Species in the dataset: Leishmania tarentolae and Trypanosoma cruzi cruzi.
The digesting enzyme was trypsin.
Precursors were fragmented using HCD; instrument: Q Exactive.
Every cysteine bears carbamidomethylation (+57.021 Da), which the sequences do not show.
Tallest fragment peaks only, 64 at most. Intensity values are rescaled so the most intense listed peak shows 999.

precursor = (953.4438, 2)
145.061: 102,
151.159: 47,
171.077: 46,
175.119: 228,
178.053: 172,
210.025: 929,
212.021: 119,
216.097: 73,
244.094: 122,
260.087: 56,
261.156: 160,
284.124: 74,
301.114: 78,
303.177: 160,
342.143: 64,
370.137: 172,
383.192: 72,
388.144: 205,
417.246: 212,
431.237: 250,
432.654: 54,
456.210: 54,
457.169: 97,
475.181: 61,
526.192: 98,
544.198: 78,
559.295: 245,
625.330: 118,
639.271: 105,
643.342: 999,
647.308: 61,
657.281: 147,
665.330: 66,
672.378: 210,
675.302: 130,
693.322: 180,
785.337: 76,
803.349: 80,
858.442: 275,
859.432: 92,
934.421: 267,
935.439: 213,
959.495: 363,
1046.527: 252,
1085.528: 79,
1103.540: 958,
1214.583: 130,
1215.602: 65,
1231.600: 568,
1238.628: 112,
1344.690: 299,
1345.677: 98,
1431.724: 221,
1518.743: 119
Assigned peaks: 175.12 (y1), 303.18 (y2), 431.24 (y3), 559.30 (y4), 672.38 (y5), 858.44 (y7), 959.50 (y8), 1046.53 (y9), 1103.54 (y10), 1231.60 (y11), 1344.69 (y12), 1431.72 (y13), 1518.74 (y14), 145.06 (b2), 216.10 (b3), 388.14 (b5), 475.18 (b6), 675.30 (b8), 803.35 (b9), 1085.53 (y10-H2O), 1214.58 (y11-NH3), 370.14 (b5-H2O), 457.17 (b6-H2O), 544.20 (b7-H2O), 657.28 (b8-H2O), 785.34 (b9-H2O), 244.09 (internal AGD), 260.09 (internal GDS), 301.11 (internal GAGD)
Call: SGAGDSSLQGSTGELQQQR
Probability correct: 90%
Also possible: none close
Modified residues: none | Error: -4.9 ppm | Cleavages seen: 15 of 18 | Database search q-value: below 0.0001 | Source protein: Mitochondrial glycoprotein-like protein (LtaPh_0508100, A0A640K9L5) | Position in protein: 176-194